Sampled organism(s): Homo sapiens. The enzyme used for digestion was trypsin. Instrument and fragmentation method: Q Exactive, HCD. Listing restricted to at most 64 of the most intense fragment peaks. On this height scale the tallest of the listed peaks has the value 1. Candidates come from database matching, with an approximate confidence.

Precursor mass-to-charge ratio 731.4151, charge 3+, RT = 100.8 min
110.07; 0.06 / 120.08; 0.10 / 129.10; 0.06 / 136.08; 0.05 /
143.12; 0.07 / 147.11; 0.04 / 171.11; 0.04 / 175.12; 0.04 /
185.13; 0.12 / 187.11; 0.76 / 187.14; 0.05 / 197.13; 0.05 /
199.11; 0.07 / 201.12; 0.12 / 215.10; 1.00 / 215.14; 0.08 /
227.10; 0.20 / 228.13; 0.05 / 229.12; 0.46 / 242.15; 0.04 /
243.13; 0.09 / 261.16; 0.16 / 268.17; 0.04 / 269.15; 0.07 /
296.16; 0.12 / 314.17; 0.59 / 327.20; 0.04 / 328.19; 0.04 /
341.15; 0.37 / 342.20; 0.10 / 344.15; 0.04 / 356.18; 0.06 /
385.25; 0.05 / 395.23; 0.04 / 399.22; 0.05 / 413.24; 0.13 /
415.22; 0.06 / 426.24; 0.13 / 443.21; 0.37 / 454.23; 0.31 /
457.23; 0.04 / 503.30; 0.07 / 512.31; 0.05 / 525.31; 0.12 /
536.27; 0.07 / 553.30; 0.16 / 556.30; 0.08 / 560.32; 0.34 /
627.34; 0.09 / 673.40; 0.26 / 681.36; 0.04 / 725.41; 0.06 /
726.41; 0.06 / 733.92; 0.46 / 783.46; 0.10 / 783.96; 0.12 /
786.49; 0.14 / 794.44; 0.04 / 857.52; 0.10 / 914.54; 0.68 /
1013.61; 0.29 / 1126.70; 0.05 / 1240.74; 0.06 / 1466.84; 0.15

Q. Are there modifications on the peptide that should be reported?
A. Yes. Modification list: a diglycine remnant of ubiquitin on K18.

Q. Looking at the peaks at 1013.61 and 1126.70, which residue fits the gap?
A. The gap amounts to 113.09; the matching residue is leucine or isoleucine (L/I) at residue mass 113.08.

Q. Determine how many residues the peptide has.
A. Its length is 21 residues.

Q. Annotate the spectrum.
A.
ion	m/z
y1 +K	147.11
y3 +GG	261.16
y4 +K(gg)	503.30
y5 +G	560.32
y6 +L	673.40
y7 +I	786.49
y8 +A	857.52
y9 +G	914.54
y10 +V	1013.61
y11 +L	1126.70
y12 +N	1240.74
y14 +PE	1466.84
y14++	733.92
y15++ +V	783.46
b2 +DV	215.10
b3 +V	314.17
b4 +E	443.21
b5 +I	556.30
b6 +A	627.34
b7 +V	726.41
y1-H2O	129.10
b3-H2O	296.16
a2	187.11
a4	415.22
precursor-H2O+++	725.41
internal AV-CO	143.12
internal AV	171.11
internal IA	185.13
internal VP	197.13
internal PE-CO	199.11
internal VE-CO	201.12
internal EI-CO	215.14
internal PE	227.10
internal NL	228.13
internal VE	229.12
internal GAI	242.15
internal EI	243.13
internal AVP	268.17
internal NLV	327.20
internal VVE	328.19
internal PEN	341.15
internal VEI	342.20
internal VEIA	413.24
internal PENL	454.23
internal PENLV	553.30
y15++ isotope	783.96

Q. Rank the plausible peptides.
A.
1. DVVEIAVPENLVGAILGK(gg)GGK (high)